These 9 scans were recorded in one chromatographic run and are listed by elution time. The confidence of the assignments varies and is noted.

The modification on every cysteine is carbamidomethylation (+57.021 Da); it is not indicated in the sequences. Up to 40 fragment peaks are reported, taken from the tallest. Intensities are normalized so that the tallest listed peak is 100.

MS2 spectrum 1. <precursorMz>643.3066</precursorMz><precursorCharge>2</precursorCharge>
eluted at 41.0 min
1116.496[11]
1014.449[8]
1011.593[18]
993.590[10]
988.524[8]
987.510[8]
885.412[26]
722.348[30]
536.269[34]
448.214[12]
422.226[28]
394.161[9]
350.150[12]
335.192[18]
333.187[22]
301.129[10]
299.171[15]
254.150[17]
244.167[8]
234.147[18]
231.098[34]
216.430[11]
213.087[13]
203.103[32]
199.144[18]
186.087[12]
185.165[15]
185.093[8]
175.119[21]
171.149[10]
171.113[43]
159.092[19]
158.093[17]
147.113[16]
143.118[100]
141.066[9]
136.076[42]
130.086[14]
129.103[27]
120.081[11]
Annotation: 147.113 = y1 +K | 234.147 = y2 +S | 335.192 = y3 +T | 422.226 = y4 +S | 536.269 = y5 +N | 722.348 = y6 +W | 885.412 = y7 +Y | 1014.449 = y8 +E | 171.113 = b2 +AV | 129.103 = y1-H2O | 130.086 = y1-NH3 | 254.150 = b3-H2O | 143.118 = a2 | 244.167 = a3 | 203.103 = internal TE-CO | 213.087 = internal TE-H2O | 231.098 = internal TE | 301.129 = internal WN | 350.150 = internal YW | 394.161 = internal TEY | 136.076 = Y immonium | 159.092 = W immonium
First choice: AVTEYWNSTSK
Estimated confidence: secure
Other candidates: none close

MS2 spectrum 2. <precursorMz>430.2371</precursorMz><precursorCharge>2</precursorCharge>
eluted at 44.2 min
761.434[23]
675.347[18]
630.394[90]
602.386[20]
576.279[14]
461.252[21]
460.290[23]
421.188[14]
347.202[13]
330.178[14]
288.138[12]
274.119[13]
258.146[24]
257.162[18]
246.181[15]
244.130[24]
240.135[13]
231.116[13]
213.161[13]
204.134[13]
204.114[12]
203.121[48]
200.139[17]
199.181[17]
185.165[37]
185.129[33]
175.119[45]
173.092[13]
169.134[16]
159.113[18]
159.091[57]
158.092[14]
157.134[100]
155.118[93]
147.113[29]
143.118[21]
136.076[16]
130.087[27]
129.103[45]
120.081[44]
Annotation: 147.113 = y1 +K | 461.252 = y3 +WQ | 576.279 = y4 +D | 675.347 = y5 +V | 185.129 = b2 +AL | 129.103 = y1-H2O | 130.087 = y1-NH3 | 257.162 = y2-H2O | 258.146 = y2-NH3 | 157.134 = a2 | 159.091 = W immonium
First choice: ALVDWQK
Estimated confidence: secure
Other candidates: none close

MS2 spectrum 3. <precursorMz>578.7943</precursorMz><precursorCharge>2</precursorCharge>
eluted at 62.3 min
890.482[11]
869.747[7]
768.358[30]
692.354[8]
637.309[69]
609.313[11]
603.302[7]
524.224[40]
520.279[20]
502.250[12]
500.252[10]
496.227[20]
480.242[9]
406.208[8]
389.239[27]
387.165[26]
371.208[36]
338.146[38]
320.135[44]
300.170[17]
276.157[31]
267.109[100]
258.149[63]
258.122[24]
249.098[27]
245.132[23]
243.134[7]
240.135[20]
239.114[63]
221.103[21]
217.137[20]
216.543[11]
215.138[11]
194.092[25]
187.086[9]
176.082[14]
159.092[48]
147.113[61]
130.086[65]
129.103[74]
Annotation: 147.113 = y1 +K | 276.157 = y2 +E | 389.239 = y3 +L | 520.279 = y4 +M | 890.482 = y7 +AWL | 267.109 = b2 +HE | 338.146 = b3 +A | 524.224 = b4 +W | 637.309 = b5 +L | 768.358 = b6 +M | 129.103 = y1-H2O | 130.086 = y1-NH3 | 258.149 = y2-H2O | 249.098 = b2-H2O | 320.135 = b3-H2O | 239.114 = a2 | 496.227 = a4 | 609.313 = a5 | 215.138 = internal LE-CO | 217.137 = internal LM-CO | 243.134 = internal LE | 245.132 = internal LM | 258.122 = internal AW | 300.170 = internal WL | 371.208 = internal AWL | 387.165 = internal EAW | 500.252 = internal EAWL | 502.250 = internal AWLM | 159.092 = W immonium
First choice: HEAWLMLEK
Estimated confidence: secure
Other candidates: none close

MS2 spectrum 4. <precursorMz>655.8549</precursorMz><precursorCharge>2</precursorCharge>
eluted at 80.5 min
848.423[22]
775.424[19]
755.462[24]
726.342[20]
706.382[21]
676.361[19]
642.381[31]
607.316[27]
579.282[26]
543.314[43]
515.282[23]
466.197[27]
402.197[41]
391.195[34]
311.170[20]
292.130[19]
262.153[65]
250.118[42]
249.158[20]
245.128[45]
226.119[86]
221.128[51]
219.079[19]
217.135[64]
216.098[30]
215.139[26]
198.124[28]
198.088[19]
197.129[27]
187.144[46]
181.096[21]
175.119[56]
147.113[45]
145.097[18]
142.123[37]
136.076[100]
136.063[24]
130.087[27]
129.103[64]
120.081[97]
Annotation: 147.113 = y1 +K | 607.316 = y5 | 706.382 = y6 +V | 215.139 = b2 +IT | 775.424 = b7 | 129.103 = y1-H2O | 130.087 = y1-NH3 | 543.314 = y5-CH4SO | 642.381 = y6-CH4SO | 755.462 = y7-CH4SO | 197.129 = b2-H2O | 311.170 = b3-H2O | 187.144 = a2 | 391.195 = internal NYL | 136.076 = Y immonium
First choice: ITNYLVAM(ox)IEK
Estimated confidence: secure
Other candidates: none close

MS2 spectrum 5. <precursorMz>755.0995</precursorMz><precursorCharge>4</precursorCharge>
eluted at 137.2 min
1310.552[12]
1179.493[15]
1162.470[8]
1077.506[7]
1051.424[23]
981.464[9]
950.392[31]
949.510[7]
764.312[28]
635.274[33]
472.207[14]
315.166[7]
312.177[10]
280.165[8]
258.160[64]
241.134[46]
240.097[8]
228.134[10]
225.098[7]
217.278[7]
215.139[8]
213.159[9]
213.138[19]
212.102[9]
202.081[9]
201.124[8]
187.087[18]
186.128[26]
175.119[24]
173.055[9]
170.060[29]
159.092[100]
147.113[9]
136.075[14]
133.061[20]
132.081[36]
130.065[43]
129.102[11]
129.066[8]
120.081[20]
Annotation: 175.119 = y1 +R | 312.177 = y2 +H | 472.207 = y3 +C | 635.274 = y4 +Y | 764.312 = y5 +E | 950.392 = y6 +W | 1051.424 = y7 +T | 1179.493 = y8 +Q | 1310.552 = y9 +M | 1162.470 = y8-NH3 | 258.160 = a2 | 129.066 = internal AG | 201.124 = internal SL | 202.081 = internal NS | 215.139 = internal LT | 228.134 = internal LN | 315.166 = internal NSL | 136.075 = Y immonium | 159.092 = W immonium
First choice: WVNSLNLTHANAGSEIMQTWEYCHR
Estimated confidence: probable
Other candidates: none close

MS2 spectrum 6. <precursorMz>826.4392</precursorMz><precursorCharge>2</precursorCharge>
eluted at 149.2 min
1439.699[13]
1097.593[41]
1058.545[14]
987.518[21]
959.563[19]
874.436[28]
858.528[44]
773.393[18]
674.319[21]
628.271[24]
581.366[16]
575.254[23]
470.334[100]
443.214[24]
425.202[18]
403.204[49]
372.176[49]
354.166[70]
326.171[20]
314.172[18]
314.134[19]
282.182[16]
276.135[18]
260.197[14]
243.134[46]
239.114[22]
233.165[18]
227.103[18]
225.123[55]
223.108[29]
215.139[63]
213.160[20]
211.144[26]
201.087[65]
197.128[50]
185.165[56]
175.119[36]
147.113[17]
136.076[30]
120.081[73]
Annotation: 175.119 = y1 +R | 858.528 = y8 | 959.563 = y9 +T | 1439.699 = y13 | 213.160 = b2 +VI | 282.182 = b3-H2O | 185.165 = a2 | 314.134 = internal DTP | 120.081 = F immonium | 136.076 = Y immonium
First choice: VISYDDTPLAFAALR
Estimated confidence: probable
Other candidates: none close
Apparently also in the isolation window: IFSFTALTVVGDGNGR, 2+, precursor 827.43. Ions: 403.204 = y4 | 575.254 = y6 | 674.319 = y7 | 773.393 = y8 | 874.436 = y9 | 987.518 = y10

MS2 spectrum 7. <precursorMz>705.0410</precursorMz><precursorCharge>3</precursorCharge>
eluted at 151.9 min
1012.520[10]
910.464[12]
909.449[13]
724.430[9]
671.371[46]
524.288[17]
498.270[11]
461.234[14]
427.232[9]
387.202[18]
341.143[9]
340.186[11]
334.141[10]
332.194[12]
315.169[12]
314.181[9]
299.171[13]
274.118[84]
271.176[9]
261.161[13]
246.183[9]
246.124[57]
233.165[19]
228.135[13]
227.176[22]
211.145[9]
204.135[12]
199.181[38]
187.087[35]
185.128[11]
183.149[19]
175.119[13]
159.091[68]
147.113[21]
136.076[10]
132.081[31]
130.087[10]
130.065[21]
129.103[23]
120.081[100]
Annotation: 147.113 = y1 +K | 204.135 = y2 +G | 332.194 = y3 +Q | 461.234 = y4 +E | 671.371 = y6 +PL | 227.176 = b2 +IL | 724.430 = b8 | 129.103 = y1-H2O | 130.087 = y1-NH3 | 314.181 = y3-H2O | 315.169 = y3-NH3 | 199.181 = a2 | 183.149 = internal PL-CO | 185.128 = internal LA | 211.145 = internal PL | 228.135 = internal GGL | 299.171 = internal GLQ | 340.186 = internal PLE | 120.081 = F immonium | 159.091 = W immonium
First choice: ILAGGLQAWQEAGFPLEQGK
Estimated confidence: probable
Other candidates: none close

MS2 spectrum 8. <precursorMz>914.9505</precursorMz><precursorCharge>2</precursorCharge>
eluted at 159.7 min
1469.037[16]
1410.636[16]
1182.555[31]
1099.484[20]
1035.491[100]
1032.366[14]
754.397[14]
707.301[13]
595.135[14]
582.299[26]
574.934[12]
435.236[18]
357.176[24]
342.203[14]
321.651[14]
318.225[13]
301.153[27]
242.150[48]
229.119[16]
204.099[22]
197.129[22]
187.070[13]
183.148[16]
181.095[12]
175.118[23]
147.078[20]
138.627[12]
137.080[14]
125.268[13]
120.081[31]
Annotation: 175.118 = y1 +R | 435.236 = y3 +PY | 582.299 = y4 +F | 1099.484 = y9 | 242.150 = b3 +GAL | 1035.491 = y9-CH4SO | 1182.555 = y10-CH4SO | 342.203 = internal LLD | 120.081 = F immonium
First choice: GALLDLFPM(ox)GSEFPYR
Estimated confidence: probable
Other candidates: none close

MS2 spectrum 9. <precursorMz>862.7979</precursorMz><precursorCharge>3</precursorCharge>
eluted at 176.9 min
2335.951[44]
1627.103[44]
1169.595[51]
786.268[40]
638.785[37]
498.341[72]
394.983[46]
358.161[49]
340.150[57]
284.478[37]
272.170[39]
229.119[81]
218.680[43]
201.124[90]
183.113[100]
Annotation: 272.170 = y2 +PR | 498.341 = y4 +LL | 1169.595 = y10 | 229.119 = b2 +EV | 358.161 = b3 +E | 340.150 = b3-H2O | 201.124 = a2
First choice: EVEVLQDQLLHLLEQDADLLPR
Estimated confidence: uncertain
Other candidates: none close

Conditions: Species listed for the study: Candida albicans and Proteus mirabilis HI4320. The sample: strain: HI4320; medium: KBM cell culture medium; treatment: none (unconditioned medium); time: 5 h. Digestion: trypsin. Source instrument: Q Exactive HF.